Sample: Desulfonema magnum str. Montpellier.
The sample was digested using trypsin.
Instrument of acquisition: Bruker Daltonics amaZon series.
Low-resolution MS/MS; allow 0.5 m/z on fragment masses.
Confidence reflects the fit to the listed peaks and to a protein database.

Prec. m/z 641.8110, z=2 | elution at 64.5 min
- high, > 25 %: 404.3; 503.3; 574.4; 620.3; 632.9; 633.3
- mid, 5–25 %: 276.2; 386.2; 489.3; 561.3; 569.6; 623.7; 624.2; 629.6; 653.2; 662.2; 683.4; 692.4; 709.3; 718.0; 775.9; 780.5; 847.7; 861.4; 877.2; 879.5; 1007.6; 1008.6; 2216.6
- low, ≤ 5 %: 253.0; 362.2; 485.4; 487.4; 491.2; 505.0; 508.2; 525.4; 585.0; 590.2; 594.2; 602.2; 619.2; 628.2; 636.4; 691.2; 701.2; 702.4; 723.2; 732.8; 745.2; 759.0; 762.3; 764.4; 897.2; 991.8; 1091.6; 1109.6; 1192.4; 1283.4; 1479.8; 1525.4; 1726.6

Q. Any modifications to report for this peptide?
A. No modification to report.

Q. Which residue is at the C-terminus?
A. R = arginine.

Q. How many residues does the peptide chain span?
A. Its length is 12 residues.

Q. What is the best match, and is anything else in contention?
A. GSFNTMAAVQTR
Posterior probability: 99%

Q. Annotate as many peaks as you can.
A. [(276.2, "y2+ +TR"), (404.3, "y3+ +Q"), (503.3, "y4+ +V"), (574.4, "y5+ +A"), (991.8, "y9+"), (569.6, "y10++ +F"), (709.3, "b7+"), (780.5, "b8+ +A"), (879.5, "b9+ +V"), (1007.6, "b10+ +Q"), (386.2, "y3-H2O+"), (485.4, "y4-H2O+"), (487.4, "y9-H2O++"), (489.3, "b5-H2O+"), (620.3, "b6-H2O+"), (691.2, "b7-H2O+"), (692.4, "b7-NH3+"), (762.3, "b8-H2O+"), (861.4, "b9-H2O+"), (1091.6, "b11-NH3+"), (561.3, "y10-H2O++ or y10-NH3++"), (632.9, "p-H2O++"), (1008.6, "b10+ isotope")]